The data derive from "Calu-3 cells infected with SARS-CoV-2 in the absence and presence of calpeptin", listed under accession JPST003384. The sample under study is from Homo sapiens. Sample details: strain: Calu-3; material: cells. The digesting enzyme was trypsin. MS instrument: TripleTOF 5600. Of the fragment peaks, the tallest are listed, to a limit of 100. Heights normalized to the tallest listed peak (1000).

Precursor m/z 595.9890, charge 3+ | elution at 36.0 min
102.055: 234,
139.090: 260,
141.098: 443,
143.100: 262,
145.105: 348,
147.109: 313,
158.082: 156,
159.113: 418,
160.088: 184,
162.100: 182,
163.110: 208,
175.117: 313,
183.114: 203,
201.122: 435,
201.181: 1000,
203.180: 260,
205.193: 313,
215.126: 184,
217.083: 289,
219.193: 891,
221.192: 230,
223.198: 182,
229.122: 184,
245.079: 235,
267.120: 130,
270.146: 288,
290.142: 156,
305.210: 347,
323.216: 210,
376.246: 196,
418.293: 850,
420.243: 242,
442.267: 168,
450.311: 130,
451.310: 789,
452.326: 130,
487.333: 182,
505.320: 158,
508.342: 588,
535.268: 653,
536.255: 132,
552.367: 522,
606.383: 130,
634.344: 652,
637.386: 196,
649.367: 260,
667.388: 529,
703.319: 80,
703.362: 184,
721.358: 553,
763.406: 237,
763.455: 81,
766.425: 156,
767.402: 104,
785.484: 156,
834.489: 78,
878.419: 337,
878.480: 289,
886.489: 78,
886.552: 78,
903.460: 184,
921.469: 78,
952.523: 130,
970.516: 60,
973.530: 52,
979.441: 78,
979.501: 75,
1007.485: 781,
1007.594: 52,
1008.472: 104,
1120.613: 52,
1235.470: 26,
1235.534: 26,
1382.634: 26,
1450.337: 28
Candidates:
1. [iTRAQ8plex]-DDVSISVEEGK[iTRAQ8plex] (good, 90%)
Mods: an iTRAQ 8-plex tag on the N-terminus and an iTRAQ 8-plex tag on K11 | Monoisotopic mass: 1784.9617 Da | Error: -9.3 ppm | Share of listed intensity explained: 26% | Cleavages seen: 10 of 10 | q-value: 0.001 | Organism: Homo sapiens | Observed mass: 1784.945 Da
Peak annotations: imm E (102.055); intact tag (305.210); b1 (420.243); y1 (451.310); y2 (508.342); b2 (535.268); b3 (634.344); y3 (637.386); b4-H2O (703.362); b4 (721.358); y4 (766.425); b6-H2O (903.460); b6 (921.469); y6 (952.523)